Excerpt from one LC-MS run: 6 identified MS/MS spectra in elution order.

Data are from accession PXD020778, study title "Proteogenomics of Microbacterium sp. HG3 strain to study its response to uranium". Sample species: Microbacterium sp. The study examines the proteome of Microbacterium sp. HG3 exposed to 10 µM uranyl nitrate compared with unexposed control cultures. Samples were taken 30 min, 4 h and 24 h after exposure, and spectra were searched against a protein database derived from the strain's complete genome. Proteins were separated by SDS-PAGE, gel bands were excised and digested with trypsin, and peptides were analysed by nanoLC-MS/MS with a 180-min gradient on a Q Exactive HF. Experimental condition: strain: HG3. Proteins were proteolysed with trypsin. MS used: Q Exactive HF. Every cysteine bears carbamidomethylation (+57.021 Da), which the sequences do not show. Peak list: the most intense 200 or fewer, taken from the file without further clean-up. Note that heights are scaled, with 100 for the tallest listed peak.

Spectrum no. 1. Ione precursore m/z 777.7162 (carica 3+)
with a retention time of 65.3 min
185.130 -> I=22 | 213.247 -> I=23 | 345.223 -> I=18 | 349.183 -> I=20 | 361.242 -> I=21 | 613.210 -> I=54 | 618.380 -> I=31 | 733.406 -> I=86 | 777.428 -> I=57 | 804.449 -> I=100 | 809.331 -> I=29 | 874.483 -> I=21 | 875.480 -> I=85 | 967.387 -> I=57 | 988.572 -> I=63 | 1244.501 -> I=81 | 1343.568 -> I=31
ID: AHECDPVSAYGGVIAAN[Deamidated]GTVTLK 90%
Elemental formula: C100H159N27O35S
Precursor error: +2.4 ppm
Residues the ladder does not order: A1-D5, P6-V7, S8-A9, Y10-G12, G18-V20, T21-K23
Explained peaks:
361.24  y3 +TLK
618.38  y6 +GTV
733.41  y7 +N[Deamidated]
804.45  y8 +A
875.48  y9 +A
988.57  y10 +I
613.21  b5
809.33  b7 +PV
967.39  b9 +SA
1244.50  b12 +YGG
1343.57  b13 +V
185.13  int IA

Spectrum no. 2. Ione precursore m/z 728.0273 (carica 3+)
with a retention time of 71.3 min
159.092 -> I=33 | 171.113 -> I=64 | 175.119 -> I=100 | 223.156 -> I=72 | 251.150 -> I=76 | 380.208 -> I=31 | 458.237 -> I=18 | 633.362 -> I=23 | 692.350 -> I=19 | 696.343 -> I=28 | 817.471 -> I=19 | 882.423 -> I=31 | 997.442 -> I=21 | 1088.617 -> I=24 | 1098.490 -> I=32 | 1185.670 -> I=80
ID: HLFPAGSM[Oxidation]LLTDWGPTHER with an M+1 precursor 90%
Elemental formula: C98H145N27O28S
Residues the ladder does not order: H1-L2, F3-L10, G14-E18
Explained peaks:
175.12  y1 +R
696.34  y6
882.42  y7 +W
997.44  y8 +D
1098.49  y9 +T
251.15  b2 +HL
380.21  b3-H2O
692.35  b7-H2O
223.16  a2
159.09  immonium W

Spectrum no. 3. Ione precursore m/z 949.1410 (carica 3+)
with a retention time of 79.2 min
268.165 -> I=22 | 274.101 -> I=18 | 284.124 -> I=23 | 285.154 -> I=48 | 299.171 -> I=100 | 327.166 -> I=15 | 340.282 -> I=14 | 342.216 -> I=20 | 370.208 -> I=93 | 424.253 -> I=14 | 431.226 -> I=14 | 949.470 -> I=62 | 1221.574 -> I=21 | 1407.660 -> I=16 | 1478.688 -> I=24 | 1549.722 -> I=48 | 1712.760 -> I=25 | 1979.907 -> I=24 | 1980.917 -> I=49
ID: ALNAVGEPIPGLYAAGEASGFGGGGVHGYR with an M+1 precursor 90%
Elemental formula: C127H190N36O39
Residues the ladder does not order: A1-N3, V5-I9, P10-L12, G16-E17, A18-R30
Explained peaks:
1221.57  y13
1407.66  y15 +GE
1478.69  y16 +A
1549.72  y17 +A
1712.76  y18 +Y
1979.91  y21 +PGL
299.17  b3 +ALN
370.21  b4 +A
268.17  int IPG
284.12  int GEP
285.15  int NAV
431.23  int PGLY
1980.92  y21 iso1

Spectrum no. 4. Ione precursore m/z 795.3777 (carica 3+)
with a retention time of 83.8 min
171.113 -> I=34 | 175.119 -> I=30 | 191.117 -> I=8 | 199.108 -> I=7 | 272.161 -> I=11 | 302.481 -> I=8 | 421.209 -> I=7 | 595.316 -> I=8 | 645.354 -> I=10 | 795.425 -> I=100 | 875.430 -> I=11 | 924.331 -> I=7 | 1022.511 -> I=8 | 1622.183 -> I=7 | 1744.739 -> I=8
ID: GITPTAVAMATDACFTEYGLHR with an M+2 precursor 90%
Elemental formula: C103H160N28O33S2
Residues the ladder does not order: G1-I2, P4-C14, T16-E17, Y18-H21
Explained peaks:
175.12  y1 +R
645.35  y5
875.43  y7 +TE
1022.51  y8 +F
171.11  b2 +GI
272.16  b3 +T
199.11  int TP

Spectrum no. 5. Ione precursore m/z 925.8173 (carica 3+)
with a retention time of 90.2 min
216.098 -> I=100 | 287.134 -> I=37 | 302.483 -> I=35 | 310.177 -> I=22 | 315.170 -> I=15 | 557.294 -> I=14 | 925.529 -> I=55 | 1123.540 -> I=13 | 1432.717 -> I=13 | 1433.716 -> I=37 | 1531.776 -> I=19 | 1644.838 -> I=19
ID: TNASTVLESQVLVDDETLHAELVYK with an M+1 precursor 90%
Elemental formula: C121H196N30O44
Residues the ladder does not order: T1-N2, S4-V11, D14-V23, Y24-K25
Explained peaks:
310.18  y2 +YK
1432.72  y12
1531.78  y13 +V
1644.84  y14 +L
216.10  b2 +TN
287.13  b3 +A
315.17  int SQV
1433.72  y12 iso1

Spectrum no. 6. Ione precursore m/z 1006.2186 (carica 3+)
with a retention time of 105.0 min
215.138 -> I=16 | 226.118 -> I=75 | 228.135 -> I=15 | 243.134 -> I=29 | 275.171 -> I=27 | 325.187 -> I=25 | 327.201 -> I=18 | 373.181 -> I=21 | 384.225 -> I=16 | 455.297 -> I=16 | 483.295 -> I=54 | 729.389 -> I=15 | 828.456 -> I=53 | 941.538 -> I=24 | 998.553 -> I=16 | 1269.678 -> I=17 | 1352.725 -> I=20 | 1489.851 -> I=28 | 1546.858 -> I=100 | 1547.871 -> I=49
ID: RTDATLAVIGAEATVGPFSFLRPGTVLGAK with an M+1 precursor 90%
Elemental formula: C136H223N37O40
Residues the ladder does not order: R1-D3, A4-A7, A11-A13, T14-V15, P17-L27, G28-K30
Explained peaks:
275.17  y3 +GAK
1489.85  y14
1546.86  y15 +G
373.18  b3 +RTD
729.39  b7
828.46  b8 +V
941.54  b9 +I
998.55  b10 +G
1269.68  b13 +AEA
1352.73  b14-H2O
215.14  int TL
1547.87  y15 iso1